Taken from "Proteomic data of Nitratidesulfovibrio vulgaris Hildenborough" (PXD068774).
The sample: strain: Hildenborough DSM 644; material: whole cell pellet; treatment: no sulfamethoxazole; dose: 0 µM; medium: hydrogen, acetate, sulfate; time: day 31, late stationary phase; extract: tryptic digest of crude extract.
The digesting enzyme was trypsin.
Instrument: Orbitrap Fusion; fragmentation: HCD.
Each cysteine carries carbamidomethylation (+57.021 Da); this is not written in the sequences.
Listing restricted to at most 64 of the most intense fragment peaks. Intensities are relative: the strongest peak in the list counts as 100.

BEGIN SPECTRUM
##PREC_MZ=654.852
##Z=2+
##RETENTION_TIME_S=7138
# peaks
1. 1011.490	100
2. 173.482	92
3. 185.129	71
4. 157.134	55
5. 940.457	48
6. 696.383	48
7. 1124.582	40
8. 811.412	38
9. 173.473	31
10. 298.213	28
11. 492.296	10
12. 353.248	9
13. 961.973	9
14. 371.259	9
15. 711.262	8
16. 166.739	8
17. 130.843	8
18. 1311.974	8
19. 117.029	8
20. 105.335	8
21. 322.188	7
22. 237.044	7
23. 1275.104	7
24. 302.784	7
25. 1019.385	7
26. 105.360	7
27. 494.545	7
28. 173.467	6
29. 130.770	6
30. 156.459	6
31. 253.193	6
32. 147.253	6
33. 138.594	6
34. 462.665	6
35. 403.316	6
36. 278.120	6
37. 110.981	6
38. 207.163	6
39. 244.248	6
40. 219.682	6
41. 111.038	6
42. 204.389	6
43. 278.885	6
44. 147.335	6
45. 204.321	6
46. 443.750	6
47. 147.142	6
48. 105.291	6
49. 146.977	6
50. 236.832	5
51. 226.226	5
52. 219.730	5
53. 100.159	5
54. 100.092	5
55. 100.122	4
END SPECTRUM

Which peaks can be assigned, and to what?
y9 at 1011.490 | b2 at 185.129 | a2 at 157.134 | y8 at 940.457 | y6 at 696.383 | y10 at 1124.582 | y7 at 811.412 | b3 at 298.213 | y4 at 492.296 | y2 at 322.188

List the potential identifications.
#1 ALLAEDGFGLFR (confidence 0.99)

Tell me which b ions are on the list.
b2 and b3.

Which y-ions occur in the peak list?
y2, y4, y6, y7, y8, y9 and y10.